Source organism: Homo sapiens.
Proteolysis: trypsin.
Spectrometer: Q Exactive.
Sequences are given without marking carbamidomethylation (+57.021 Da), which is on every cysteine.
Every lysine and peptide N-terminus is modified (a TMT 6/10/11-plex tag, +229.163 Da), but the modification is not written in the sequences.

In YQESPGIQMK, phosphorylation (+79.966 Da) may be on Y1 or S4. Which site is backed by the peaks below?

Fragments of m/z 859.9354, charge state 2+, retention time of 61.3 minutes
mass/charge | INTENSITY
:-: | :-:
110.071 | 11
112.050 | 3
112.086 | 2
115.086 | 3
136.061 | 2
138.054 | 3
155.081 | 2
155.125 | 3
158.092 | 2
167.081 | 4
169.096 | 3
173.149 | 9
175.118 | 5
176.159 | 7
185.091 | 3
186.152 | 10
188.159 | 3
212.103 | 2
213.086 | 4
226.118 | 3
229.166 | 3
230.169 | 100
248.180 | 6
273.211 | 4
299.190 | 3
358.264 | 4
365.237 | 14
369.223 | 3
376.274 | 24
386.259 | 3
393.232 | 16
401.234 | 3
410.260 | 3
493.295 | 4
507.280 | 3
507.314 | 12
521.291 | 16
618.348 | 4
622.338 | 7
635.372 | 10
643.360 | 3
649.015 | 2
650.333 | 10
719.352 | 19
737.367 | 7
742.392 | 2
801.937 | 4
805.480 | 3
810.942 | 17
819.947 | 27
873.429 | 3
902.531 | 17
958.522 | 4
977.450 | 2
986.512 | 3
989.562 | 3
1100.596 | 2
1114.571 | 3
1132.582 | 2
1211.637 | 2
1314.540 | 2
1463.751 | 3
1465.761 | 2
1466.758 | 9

Ion(s) b1 at 393.232, b2 at 521.291 and b3 at 650.333: match for S4, no match for Y1. The modification lies on S4, hence YQES[+79.9663]PGIQMK.

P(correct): 99%
Fragment ions: y1 (376.274); y2 (507.314); y3 (635.372); y5 (805.480); y6 (902.531); b1 (393.232); b2 (521.291); b3 (650.333); y1-H2O (358.264); y3-NH3 (618.348); y8-H3PO4 (1100.596); b4-H3PO4 (719.352); b6-H3PO4 (873.429); b7-H3PO4 (986.512); b8-H3PO4 (1114.571); a1 (365.237); a2 (493.295); a3 (622.338); precursor-H3PO4(2+) (810.942); whole tag (230.169)